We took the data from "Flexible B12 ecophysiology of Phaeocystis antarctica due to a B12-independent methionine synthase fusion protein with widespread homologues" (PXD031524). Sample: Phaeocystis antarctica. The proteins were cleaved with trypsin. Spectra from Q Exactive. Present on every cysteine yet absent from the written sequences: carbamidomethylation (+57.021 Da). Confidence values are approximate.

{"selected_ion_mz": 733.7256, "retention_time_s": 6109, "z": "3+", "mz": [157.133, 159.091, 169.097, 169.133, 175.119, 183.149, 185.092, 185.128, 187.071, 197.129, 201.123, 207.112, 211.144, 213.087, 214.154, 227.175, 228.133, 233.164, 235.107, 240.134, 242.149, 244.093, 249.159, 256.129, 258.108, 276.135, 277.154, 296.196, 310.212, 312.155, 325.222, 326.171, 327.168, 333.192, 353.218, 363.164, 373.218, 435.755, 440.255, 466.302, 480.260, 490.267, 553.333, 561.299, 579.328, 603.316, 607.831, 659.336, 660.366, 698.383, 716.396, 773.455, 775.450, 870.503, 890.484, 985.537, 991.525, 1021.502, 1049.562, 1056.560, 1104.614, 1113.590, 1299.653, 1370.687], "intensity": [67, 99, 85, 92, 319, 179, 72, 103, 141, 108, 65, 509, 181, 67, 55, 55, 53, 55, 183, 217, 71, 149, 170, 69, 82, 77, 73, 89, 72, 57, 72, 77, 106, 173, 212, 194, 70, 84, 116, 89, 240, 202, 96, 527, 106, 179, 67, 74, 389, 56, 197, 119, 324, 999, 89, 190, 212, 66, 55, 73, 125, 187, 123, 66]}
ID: IYSPAALIAGEGADPLVASIDR
Certainty: very high, 99%
Alternatives: none
Elemental formula: C98H159N25O32; Calculated monoisotopic mass: 2198.1583 Da; Matched intensity: 64%; Bonds covered: 14 of 21; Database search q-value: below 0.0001; Residues whose order the peaks leave open: I1-Y2, S3-A6, G10-E11, S19-D21
Ions assigned: 157.13 (int. AL-CO), 169.10 (int. PA), 175.12 (y1+), 183.15 (int. PL-CO), 185.09 (int. SP), 185.13 (int. AL), 187.07 (int. GE), 201.12 (int. SI), 211.14 (int. PL), 213.09 (int. DP), 227.18 (int. LI), 240.13 (int. PAA), 242.15 (int. IAG), 244.09 (int. GEG), 249.16 (a2+), 256.13 (int. SPA), 258.11 (int. AGE), 277.15 (b2+), 310.21 (int. PLV), 326.17 (int. DPL), 327.17 (int. SPAA), 353.22 (int. PAAL), 435.76 (y8++), 466.30 (int. PAALI), 490.27 (y4+), 561.30 (y5+), 603.32 (b6+), 660.37 (y6+), 698.38 (b7-H2O+), 716.40 (b7+), 773.46 (y7+), 870.50 (y8+), 985.54 (y9+), 1056.56 (y10+), 1113.59 (y11+), 1299.65 (y13+), 1370.69 (y14+)